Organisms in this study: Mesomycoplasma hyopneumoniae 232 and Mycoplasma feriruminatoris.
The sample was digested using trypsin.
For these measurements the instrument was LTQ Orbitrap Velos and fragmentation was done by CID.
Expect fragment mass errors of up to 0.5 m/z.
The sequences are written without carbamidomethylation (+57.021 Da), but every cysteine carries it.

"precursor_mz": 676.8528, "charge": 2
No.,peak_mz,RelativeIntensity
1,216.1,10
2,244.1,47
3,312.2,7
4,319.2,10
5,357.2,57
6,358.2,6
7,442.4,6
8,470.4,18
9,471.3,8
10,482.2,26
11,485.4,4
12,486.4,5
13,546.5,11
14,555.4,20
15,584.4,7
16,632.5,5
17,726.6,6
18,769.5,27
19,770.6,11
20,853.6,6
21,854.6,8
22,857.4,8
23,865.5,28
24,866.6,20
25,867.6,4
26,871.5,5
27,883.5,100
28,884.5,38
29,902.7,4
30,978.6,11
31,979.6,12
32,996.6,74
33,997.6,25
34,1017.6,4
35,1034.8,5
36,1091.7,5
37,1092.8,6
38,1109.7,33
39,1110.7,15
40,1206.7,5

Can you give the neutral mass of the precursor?
Multiplying (m/z − 1.00728) by 2 gives a neutral mass of 1351.691 Da.

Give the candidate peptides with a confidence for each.
GWLINTWYTAK
Probability: 0.99

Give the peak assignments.
883.5 y7 | 996.6 y8 | 357.2 b3 | 244.1 b2 | 884.5 y7 13C | 1109.7 y9 | 865.5 y7-H2O | 769.5 y6 | 482.2 y4 | 997.6 y8 13C | 555.4 y9(2+) | 866.6 y7-H2O 13C | 470.4 b4 | 1110.7 y9 13C | 979.6 y8-NH3 | 978.6 y8-H2O | 770.6 y6 13C | 546.5 y9-H2O(2+) | 319.2 y3 | 216.1 a2 | 854.6 b7-NH3 | 471.3 b4 13C | 584.4 b5 | 358.2 b3 13C | 853.6 b7-H2O | 1092.8 y9-NH3 | 871.5 b7 | 1034.8 b8 | 1091.7 y9-H2O | 1206.7 b10 | 1017.6 b8-NH3

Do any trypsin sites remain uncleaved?
None were missed.

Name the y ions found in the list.
y3, y4, y6, y7, y8 and y9.

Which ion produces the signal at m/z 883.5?
What appears at m/z 883.5 is y7, namely the last 7 residues (NTWYTAK), charge 1+.

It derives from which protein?
Uncharacterized protein (mhp539, Q600B7, Mesomycoplasma hyopneumoniae), residues 1909 to 1919.